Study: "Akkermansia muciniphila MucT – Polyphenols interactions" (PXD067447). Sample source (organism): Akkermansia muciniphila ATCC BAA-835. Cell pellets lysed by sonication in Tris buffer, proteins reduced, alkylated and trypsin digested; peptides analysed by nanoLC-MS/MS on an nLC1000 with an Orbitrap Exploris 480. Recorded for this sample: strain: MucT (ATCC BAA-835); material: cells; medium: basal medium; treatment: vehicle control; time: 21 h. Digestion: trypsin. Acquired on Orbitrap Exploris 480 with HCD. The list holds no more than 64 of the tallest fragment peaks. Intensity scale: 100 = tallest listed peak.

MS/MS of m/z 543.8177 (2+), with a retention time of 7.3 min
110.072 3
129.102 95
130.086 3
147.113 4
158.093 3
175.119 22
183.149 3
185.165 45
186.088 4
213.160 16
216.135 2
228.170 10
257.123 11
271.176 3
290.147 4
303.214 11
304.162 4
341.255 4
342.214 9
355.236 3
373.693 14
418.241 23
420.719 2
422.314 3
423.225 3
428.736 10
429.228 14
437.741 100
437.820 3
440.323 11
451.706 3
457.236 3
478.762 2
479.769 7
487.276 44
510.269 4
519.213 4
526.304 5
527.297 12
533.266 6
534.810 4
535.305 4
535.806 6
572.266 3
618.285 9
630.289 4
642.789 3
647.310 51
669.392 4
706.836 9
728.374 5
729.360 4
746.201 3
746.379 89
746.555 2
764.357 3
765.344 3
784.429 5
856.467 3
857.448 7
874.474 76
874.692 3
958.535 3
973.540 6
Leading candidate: IVKVNDDRK
Match confidence: near certain, 99%
Elemental formula: C46H83N15O15
Monoisotopic mass: 1085.6193 Da
Cleavages seen: 8 of 8
Source protein: 30S ribosomal protein S1 (Amuc_0247, B2UME1)
Location: 150-158
Taxon: Akkermansia muciniphila
Neutral mass: 1085.621 Da
Peak labels: 147.11: y1, 303.21: y2, 418.24: y3, 533.27: y4, 647.31: y5, 746.38: y6, 373.69: y6^2, 874.47: y7, 437.74: y7^2, 973.54: y8, 487.28: y8^2, 213.16: b2, 341.26: b3, 440.32: b4, 669.39: b6, 129.10: y1-18, 130.09: y1-17, 630.29: y5-17, 728.37: y6-18, 729.36: y6-17, 856.47: y7-18, 857.45: y7-17, 428.74: y7-18^2, 429.23: y7-17^2, 478.76: y8-17^2, 422.31: b4-18, 185.17: a2, 534.81: parent-18^2, 535.31: parent-17^2, 228.17: int VK, 342.21: int KVN